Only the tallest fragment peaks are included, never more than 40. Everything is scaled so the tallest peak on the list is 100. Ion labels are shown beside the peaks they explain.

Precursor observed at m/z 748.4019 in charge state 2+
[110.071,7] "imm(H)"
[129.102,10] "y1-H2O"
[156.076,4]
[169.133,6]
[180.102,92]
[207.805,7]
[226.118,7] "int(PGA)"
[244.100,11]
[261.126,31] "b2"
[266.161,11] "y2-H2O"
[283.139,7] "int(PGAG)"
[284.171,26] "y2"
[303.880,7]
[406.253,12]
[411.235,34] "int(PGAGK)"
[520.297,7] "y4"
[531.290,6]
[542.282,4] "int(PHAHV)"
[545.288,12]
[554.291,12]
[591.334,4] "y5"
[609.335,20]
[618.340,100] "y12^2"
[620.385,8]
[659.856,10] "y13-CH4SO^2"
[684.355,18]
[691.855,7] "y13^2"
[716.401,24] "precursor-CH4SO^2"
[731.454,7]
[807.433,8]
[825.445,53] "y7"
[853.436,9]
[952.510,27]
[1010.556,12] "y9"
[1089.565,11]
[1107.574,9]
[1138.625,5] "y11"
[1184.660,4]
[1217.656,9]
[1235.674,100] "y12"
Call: IM[Oxidation]PGAGKPHAHVHK 99%
Formula: C66H106N22O16S
Precursor error: +1.0 ppm
Share of listed intensity explained: 61%
Precursor neutral mass: 1494.789 Da

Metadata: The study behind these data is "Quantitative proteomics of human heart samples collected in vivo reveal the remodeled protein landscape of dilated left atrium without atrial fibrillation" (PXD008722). The origin of the sample is Homo sapiens. Tissue homogenized, TCA precipitated, reduced/alkylated, Lys-C/trypsin in-solution digest, C18 SepPak desalting, high-pH reversed-phase prefractionation into 12 fractions; nano-LC C18 1 h gradient, Q Exactive HF, positive ESI, data-dependent Top12 HCD. Sample details: material: right atrium biopsy; clinical group: mitral valve regurgitation; fraction: 9. Cleavage enzyme: trypsin. For these spectra the fragmentation method was HCD.